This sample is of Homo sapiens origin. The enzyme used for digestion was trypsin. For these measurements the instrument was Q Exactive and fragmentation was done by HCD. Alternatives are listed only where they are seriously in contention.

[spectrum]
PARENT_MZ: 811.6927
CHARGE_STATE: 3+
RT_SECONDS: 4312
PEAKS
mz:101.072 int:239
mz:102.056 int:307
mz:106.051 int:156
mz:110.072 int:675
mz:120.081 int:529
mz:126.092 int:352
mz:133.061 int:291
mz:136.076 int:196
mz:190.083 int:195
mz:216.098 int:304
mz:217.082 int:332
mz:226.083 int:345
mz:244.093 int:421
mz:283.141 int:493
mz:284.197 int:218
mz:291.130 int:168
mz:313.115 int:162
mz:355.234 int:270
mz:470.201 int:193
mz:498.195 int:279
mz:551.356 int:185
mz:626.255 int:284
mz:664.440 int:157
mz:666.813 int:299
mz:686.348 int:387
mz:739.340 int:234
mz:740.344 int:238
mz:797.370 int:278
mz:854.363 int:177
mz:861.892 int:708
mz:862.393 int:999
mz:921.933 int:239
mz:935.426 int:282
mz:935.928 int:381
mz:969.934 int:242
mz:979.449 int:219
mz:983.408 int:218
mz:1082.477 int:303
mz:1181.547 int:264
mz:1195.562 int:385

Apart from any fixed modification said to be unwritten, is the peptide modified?
No reportable modification.

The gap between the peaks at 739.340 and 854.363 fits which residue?
Observed difference: 115.023. Matching residue: aspartate (D). Residue mass: 115.027.

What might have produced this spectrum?
* SDSAHQIDEVLHFNEFSQNES	99%

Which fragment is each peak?
106.051 → y1
498.195 → b5
626.255 → b6
739.340 → b7
854.363 → b8
983.408 → b9
1082.477 → b10
1195.562 → b11
666.813 → b12^2
740.344 → b13^2
797.370 → b14^2
861.892 → b15^2
935.426 → b16^2
217.082 → y2-H2O
969.934 → b17-H2O^2
470.201 → a5
216.098 → internal SQ
226.083 → internal NE-H2O
244.093 → internal NE
101.072 → imm Q
102.056 → imm E
110.072 → imm H
120.081 → imm F
862.393 → b15^2 M+1
935.928 → b16^2 M+1

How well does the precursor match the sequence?
A theoretical m/z of 811.6912 puts the error at +1.9 ppm.

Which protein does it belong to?
Serpin B12 (SERPINB12, Q96P63), residues 48 to 68.

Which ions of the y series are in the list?
y1.